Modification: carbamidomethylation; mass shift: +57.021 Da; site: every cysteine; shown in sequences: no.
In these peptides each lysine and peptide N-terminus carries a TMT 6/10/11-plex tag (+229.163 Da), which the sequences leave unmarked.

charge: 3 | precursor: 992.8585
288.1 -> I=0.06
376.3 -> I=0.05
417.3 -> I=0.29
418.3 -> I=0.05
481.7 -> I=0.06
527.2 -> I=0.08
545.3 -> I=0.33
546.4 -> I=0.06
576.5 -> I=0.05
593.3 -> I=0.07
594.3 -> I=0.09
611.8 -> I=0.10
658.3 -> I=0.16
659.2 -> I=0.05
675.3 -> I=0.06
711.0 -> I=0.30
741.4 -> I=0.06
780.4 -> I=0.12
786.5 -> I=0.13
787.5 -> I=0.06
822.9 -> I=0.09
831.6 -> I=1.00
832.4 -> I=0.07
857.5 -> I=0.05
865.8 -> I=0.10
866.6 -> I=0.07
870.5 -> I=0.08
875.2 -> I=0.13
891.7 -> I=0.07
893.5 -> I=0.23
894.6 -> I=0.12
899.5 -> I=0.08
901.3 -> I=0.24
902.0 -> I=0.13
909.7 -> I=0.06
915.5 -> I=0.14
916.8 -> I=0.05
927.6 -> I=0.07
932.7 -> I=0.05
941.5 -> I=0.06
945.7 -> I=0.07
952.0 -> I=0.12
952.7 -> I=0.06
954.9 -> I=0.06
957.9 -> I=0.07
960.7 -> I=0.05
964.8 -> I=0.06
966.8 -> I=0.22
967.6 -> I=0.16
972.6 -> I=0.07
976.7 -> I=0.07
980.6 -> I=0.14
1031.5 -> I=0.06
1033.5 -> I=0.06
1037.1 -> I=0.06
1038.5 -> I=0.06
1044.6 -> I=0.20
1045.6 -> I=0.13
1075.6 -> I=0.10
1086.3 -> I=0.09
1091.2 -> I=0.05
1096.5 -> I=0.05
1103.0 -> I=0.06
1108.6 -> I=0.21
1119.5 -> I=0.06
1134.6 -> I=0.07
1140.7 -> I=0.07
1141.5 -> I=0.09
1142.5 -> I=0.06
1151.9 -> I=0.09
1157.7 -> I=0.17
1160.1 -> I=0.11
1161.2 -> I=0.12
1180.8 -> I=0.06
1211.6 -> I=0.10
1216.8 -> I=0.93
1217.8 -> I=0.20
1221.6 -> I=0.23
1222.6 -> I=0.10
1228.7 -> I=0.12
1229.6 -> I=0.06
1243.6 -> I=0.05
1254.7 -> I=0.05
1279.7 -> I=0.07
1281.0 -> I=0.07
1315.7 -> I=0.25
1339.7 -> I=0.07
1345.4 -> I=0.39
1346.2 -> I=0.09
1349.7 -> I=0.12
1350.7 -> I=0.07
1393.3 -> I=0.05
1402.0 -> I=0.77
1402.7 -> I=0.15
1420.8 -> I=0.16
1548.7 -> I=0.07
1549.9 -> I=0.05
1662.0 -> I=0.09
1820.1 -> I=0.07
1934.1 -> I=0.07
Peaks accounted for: 288.1: y2; 417.3: y3; 418.3: y3 M+1; 545.3: y4; 546.4: y4 M+1; 658.3: y11++ or y5; 711.0: b10++; 780.4: b4; 786.5: y6; 787.5: y6 M+1; 822.9: b12-H2O++ or b12-NH3++; 831.6: b12++; 875.2: b13++; 893.5: b5; 894.6: b5 M+1; 902.0: b14-H2O++ or b14-NH3++; 915.5: y7; 980.6: b6; 1031.5: b16++; 1044.6: y8; 1045.6: y8 M+1; 1108.6: b7; 1140.7: y9-NH3; 1157.7: y9; 1160.1: b18++; 1211.6: y10-NH3; 1216.8: b19++; 1221.6: b8; 1222.6: b8 M+1; 1228.7: y10; 1229.6: y10 M+1; 1315.7: y11; 1345.4: b21++; 1349.7: b9; 1350.7: b9 M+1; 1402.0: b22++; 1402.7: b10-H2O; 1420.8: b10; 1548.7: b11; 1549.9: b11 M+1; 1662.0: b12; 1820.1: b14
Assignment: YCVQLSQIQAQISALEEQLQQ(deam)IR [80%]; or YCVQLSQIQAQISALEEQLQ(deam)QIR [20%]
Taxon: Homo sapiens

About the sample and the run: The sample was obtained from Homo sapiens. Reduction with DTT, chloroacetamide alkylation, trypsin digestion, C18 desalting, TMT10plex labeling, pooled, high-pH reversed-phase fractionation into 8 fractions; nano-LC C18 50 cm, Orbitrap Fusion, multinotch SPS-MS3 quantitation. The enzyme used for digestion was trypsin. Mass spectrometer Orbitrap Fusion, fragmentation CID. Fragment m/z values are accurate only to about 0.5.